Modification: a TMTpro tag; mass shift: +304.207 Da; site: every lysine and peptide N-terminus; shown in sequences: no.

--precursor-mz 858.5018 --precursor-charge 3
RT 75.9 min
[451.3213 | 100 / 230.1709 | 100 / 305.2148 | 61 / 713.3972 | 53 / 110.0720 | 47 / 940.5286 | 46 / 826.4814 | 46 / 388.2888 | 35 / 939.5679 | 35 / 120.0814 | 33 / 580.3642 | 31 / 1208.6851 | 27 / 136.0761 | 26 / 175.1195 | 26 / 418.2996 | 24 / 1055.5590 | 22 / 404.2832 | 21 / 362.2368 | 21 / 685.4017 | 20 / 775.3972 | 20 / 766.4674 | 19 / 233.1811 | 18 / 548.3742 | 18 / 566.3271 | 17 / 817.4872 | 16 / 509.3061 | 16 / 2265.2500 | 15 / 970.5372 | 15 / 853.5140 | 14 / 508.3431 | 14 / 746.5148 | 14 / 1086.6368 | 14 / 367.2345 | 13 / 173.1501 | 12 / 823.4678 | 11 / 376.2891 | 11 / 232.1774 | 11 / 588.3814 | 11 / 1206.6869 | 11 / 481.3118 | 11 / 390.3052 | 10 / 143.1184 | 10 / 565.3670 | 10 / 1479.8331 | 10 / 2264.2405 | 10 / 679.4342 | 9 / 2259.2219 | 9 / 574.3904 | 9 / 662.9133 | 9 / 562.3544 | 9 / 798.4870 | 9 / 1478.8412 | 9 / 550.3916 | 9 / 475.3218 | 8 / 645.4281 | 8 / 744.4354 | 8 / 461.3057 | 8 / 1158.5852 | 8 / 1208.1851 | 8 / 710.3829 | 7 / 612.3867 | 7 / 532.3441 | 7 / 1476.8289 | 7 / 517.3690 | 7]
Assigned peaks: 451.32 is y1, 580.36 is y2, 679.43 is y3, 766.47 is y4, 940.53 is y6, 1055.56 is y7, 744.44 is y8^2+, 362.24 is b1, 509.31 is b2, 566.33 is b3, 713.40 is b4, 826.48 is b5, 939.57 is b6, 1086.64 is b7, 817.49 is b9^2+, 562.35 is y2-18, 481.31 is a2, 685.40 is a4, 798.49 is a5, 120.08 is imm F, 305.21 is tag ion
Best hit: GFGFILFKDSSSVEK
Confidence: 99%
Next best: none
Modifications: only the fixed ones | Calculated monoisotopic mass: 2572.4723 Da | Share of listed intensity explained: 46% | Cleavages seen: 13 of 14 | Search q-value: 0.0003 | From protein: Heterogeneous nuclear ribonucleoprotein A/B (Hnrnpab, Q99020) | Protein's organism: Mus musculus | Neutral mass: 2572.484 Da

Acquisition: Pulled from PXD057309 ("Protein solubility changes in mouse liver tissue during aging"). The sample derives from Mus musculus. Sample conditions: run type: fraction series; material: liver; fraction: 22. Digestion was done with trypsin. Fragment spectra were generated by HCD and measured on Orbitrap Exploris 480.